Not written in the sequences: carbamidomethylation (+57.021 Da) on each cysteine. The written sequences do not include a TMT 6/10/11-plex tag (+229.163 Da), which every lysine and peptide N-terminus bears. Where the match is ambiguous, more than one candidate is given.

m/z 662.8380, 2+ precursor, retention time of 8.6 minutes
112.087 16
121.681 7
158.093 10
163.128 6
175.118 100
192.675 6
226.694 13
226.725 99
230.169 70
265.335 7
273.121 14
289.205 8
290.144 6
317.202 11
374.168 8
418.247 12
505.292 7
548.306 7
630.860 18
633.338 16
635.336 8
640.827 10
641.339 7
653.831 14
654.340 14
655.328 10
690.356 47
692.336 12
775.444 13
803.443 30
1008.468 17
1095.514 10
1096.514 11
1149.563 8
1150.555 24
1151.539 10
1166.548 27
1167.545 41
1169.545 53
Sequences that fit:
  STSQGIMTDR, probability 0.99
Chemical formula: C50[13C]4H94N15[15N]O20S; Matched intensity: 56%; Backbone bonds with an ion: 7 of 9; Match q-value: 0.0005; Source protein: Small ribosomal subunit protein uS8c (rps8, P56801); Location: 109-118; Peptide ends: one end was not made by the enzyme
Matched peaks:
112.087 16 imm(R-NH3)
121.681 7 ?
158.093 10 y1-NH3
163.128 6 ?
175.118 100 y1
192.675 6 ?
226.694 13 ?
226.725 99 ?
230.169 70 whole tag
265.335 7 ?
273.121 14 y2-NH3
289.205 8 a1
290.144 6 y2
317.202 11 b1
374.168 8 y3-NH3
418.247 12 b2
505.292 7 ?
548.306 7 ?
630.860 18 ?
633.338 16 b4
635.336 8 ?
640.827 10 ?
641.339 7 ?
653.831 14 prec-H2O++
654.340 14 prec-H2O++ iso1
655.328 10 ?
690.356 47 b5
692.336 12 y6
775.444 13 a6
803.443 30 b6
1008.468 17 y9
1095.514 10 ?
1096.514 11 ?
1149.563 8 ?
1150.555 24 b9
1151.539 10 b9 iso1
1166.548 27 ?
1167.545 41 ?
1169.545 53 ?

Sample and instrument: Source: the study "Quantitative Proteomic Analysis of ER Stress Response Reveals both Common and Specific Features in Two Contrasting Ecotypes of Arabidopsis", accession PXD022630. Species: Arabidopsis thaliana. Experimental condition: material: whole seedlings. Digestion was done with trypsin. Fragmentation: HCD; instrument: Q Exactive.